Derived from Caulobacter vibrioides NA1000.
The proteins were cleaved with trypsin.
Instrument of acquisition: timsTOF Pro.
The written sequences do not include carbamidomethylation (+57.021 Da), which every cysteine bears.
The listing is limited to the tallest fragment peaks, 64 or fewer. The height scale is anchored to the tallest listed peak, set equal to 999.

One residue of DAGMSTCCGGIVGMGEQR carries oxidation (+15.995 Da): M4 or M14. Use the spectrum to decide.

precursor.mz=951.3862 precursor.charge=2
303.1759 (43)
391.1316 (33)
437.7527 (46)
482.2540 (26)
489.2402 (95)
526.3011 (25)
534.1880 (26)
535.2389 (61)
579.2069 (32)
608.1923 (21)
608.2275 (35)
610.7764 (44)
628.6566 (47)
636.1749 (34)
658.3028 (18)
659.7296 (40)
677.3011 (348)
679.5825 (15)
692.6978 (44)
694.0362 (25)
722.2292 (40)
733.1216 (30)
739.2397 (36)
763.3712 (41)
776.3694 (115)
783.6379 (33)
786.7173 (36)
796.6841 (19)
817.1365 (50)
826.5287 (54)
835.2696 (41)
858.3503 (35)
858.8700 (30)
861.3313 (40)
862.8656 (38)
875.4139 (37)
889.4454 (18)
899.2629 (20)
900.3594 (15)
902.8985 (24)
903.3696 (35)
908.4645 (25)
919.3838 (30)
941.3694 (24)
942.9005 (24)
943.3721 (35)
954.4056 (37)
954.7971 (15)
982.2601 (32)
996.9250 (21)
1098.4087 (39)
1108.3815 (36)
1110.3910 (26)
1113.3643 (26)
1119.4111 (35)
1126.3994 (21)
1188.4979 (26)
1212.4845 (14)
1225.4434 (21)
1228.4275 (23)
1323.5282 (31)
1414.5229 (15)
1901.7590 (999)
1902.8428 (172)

y6 at 677.3011, b7 at 739.2397 and y7 at 776.3694 can be matched with the modification on M4, but not with it on M14. Localized to M4: DAGM[+15.9949]STCCGGIVGMGEQR.

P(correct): 99%
Fragment assignments: parent (1901.7590), y6 (677.3011), y7 (776.3694), y4 (489.2402), y2 (303.1759), b8-CH4SO (835.2696), b7 (739.2397), b11-H2O (1108.3815), y16 2+ (858.3503), b4 (391.1316), b6 (579.2069), parent-CH4SO 2+ (919.3838), b11 (1126.3994), b12 (1225.4434), b8 (899.2629), y8 (889.4454)